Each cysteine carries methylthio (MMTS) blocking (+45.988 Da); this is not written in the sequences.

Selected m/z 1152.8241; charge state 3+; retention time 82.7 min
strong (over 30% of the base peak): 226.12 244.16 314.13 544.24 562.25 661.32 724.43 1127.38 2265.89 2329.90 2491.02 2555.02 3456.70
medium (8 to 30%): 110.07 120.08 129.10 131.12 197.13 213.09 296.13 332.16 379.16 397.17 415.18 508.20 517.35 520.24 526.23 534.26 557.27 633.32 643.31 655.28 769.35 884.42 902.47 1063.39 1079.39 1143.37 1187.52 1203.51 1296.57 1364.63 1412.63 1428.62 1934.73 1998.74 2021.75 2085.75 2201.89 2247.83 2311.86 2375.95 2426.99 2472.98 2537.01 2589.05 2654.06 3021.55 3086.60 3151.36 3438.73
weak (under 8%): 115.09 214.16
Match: IQPDTTFVPQPFSPDM(+15.99)FHLDPDMCDM(+15.99)EPK
Reliability: outside chance, 20%
Not ruled out: IQPDTTFVPQPFSPDMFHLDPDM(+15.99)CDM(+15.99)EPK [outside chance, 15%]
Neutral mass: 3455.450 Da
Identified fragments (best match): 110.07 is imm. H | 120.08 is imm. F | 244.16 is y2 | 296.13 is int PDT-H2O | 314.13 is int PDT | 332.16 is int PFS | 415.18 is int PDTT | 520.24 is y4 | 544.24 is int PFSPD | 557.27 is int PQPFS | 562.25 is int PDTTF | 661.32 is int PDTTFV | 902.47 is b8 | 1063.39 is y9-CH4SO | 1127.38 is y9 | 1934.73 is y16-CH4SO | 1998.74 is y16 | 2085.75 is y17 | 2265.89 is y19-CH4SO | 2311.86 is y19-H2O | 2329.90 is y19 | 2537.01 is y21-H2O | 2555.02 is y21 | 2654.06 is y22

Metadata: Sample species: Acipenser baerii. The sample: material: seminal plasma; treatment: LH-RH injection. Proteins were digested with trypsin. Measured on Orbitrap Exploris 480.